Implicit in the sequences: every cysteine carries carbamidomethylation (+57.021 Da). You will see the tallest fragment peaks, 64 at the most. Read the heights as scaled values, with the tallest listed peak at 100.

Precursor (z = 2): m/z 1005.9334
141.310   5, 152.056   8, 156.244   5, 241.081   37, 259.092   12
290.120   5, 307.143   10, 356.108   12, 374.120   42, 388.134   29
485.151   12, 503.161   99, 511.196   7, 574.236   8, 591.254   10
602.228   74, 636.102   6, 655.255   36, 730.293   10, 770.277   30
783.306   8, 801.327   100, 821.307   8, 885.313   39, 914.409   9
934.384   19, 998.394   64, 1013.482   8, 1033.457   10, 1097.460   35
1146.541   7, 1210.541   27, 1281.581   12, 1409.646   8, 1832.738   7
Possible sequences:
1. YKSYDGSEIICCICDK, low
Observed mass: 2009.852 Da
Interpreted peaks: b7 at 801.33 | y9 at 1210.54 | b12-NH3++ at 730.29

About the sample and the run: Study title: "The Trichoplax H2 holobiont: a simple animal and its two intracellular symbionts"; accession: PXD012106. This sample is of Trichoplax sp. H2 origin. Recorded for this sample: material: whole animals. Protease for the digest: trypsin. The spectra come from Q Exactive, and fragmentation was by HCD.